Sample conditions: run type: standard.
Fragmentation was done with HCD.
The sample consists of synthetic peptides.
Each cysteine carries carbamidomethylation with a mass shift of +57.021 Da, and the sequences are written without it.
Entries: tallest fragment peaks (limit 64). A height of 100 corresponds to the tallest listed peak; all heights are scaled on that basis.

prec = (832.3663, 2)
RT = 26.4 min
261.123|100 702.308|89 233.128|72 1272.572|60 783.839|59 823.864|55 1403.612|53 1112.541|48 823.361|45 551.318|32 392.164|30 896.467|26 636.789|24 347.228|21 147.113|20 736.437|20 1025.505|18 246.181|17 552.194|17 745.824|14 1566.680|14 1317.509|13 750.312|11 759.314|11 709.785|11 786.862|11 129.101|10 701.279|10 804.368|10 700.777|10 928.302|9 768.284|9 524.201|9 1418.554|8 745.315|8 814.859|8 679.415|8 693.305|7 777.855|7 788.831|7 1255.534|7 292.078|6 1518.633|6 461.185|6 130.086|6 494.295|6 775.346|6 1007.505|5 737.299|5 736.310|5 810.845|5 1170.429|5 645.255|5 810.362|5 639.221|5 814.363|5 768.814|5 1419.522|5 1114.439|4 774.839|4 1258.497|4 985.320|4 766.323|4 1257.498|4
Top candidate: PYMCSECGKGFTVK
Assignment confidence: 0.99
Competing matches: -
Modifications: only the fixed ones
Theoretical neutral mass: 1662.7204 Da
Error: -1.4 ppm
Stretches of unproven order: none
Annotated peaks: 147.11 (y1); 246.18 (y2); 347.23 (y3); 494.30 (y4); 551.32 (y5); 679.42 (y6); 736.44 (y7); 896.47 (y8); 1025.51 (y9); 1112.54 (y10); 1272.57 (y11); 636.79 (y11(2+)); 1403.61 (y12); 702.31 (y12(2+)); 1566.68 (y13); 783.84 (y13(2+)); 261.12 (b2); 392.16 (b3); 552.19 (b4); 639.22 (b5); 928.30 (b7); 985.32 (b8); 1170.43 (b10); 1317.51 (b11); 1418.55 (b12); 709.79 (b12(2+)); 759.31 (b13(2+)); 129.10 (y1-18); 130.09 (y1-17); 1007.51 (y9-18); 1255.53 (y11-17); 693.31 (y12-18(2+)); 774.84 (y13-18(2+)); 700.78 (b12-18(2+)); 750.31 (b13-18(2+)); 233.13 (a2); 524.20 (a4); 823.36 (precursor-18(2+)); 292.08 (int(MC)); 701.28 (b12-18(2+)+i); 775.35 (y13-18(2+)+i); 823.86 (precursor-18(2+)+i)